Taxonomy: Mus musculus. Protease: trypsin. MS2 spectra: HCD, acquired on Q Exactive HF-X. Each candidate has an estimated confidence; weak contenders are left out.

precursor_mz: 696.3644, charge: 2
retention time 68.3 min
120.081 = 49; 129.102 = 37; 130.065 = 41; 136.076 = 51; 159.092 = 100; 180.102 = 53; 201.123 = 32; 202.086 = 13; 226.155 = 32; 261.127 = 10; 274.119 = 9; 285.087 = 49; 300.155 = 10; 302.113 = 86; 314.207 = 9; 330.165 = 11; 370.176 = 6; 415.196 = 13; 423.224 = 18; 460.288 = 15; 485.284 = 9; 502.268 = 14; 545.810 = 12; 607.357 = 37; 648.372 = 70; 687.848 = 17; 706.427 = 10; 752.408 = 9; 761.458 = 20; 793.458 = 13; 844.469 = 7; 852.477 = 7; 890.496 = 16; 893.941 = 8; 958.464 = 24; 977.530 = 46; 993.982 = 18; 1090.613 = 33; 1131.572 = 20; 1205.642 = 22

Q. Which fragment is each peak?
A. 423.22 y3, 648.37 y5, 761.46 y6, 890.50 y7, 977.53 y8, 1090.61 y9, 545.81 y9(2+), 1205.64 y10, 302.11 b2, 415.20 b3, 129.10 y1-H2O, 274.12 a2, 687.85 p-NH3(2+), 201.12 internal-LS, 226.16 internal-PK, 330.17 internal-LSE, 502.27 internal-PKFE, 120.08 immonium F, 159.09 immonium W

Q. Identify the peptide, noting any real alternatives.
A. WDLSELPKFEK [99%]

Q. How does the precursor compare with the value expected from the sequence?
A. Using the theoretical m/z of 696.3639, one obtains an error of +0.7 ppm.

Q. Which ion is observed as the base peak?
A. The peak at m/z 159.092 is immonium W: the immonium ion of tryptophan.

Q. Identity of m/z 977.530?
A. m/z: 977.530 | Ion: y8 | Description: the last 8 residues (SELPKFEK), charge 1+